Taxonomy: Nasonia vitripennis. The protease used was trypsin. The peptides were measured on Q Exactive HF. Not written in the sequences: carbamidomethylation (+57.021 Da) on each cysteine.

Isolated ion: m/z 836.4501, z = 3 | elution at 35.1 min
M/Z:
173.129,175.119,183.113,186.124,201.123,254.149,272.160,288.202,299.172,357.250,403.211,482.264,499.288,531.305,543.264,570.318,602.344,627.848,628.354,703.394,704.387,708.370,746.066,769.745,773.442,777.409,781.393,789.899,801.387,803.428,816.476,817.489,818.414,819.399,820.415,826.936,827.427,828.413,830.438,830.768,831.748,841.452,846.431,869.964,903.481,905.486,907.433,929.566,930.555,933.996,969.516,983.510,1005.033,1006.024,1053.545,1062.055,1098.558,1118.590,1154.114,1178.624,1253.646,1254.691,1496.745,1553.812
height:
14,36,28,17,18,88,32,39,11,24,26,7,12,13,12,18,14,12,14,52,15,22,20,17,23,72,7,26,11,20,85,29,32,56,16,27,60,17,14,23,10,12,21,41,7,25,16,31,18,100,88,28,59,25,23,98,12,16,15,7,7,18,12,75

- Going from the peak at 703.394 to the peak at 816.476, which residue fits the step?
  Taking the difference yields 113.082, in agreement with leucine or isoleucine (L/I), residue mass 113.084.

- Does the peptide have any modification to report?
  Modifications to report: none.

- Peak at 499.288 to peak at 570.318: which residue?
  Measured gap 71.030 versus residue mass 71.037: a match to alanine (A).

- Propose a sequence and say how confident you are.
  VTAINAAGAGKPSDTSHIITAKPMR 99%

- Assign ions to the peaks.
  [(173.13, "a2"), (175.12, "y1"), (183.11, "b2-H2O"), (186.12, "internal GK"), (201.12, "b2"), (254.15, "b3-H2O"), (272.16, "b3"), (299.17, "internal AIN"), (403.21, "y3"), (482.26, "b5-NH3"), (499.29, "b5"), (531.31, "y4"), (570.32, "b6"), (602.34, "y5"), (627.85, "y11^2"), (628.35, "y11^2 isotope"), (703.39, "y6"), (746.07, "y22^3"), (769.75, "y23^3"), (777.41, "y14^2"), (781.39, "b17-NH3^2"), (789.90, "b17^2"), (803.43, "y24^3"), (816.48, "y7"), (830.44, "p-H2O^3"), (830.77, "p-NH3^3"), (841.45, "y15^2"), (846.43, "b18^2"), (869.96, "y16^2"), (905.49, "y17^2"), (929.57, "y8"), (934.00, "y18^2"), (969.52, "y19^2"), (1005.03, "y20^2"), (1053.55, "y21-NH3^2"), (1062.06, "y21^2"), (1118.59, "y22^2"), (1154.11, "y23^2"), (1253.65, "b14"), (1254.69, "y11"), (1553.81, "y14")]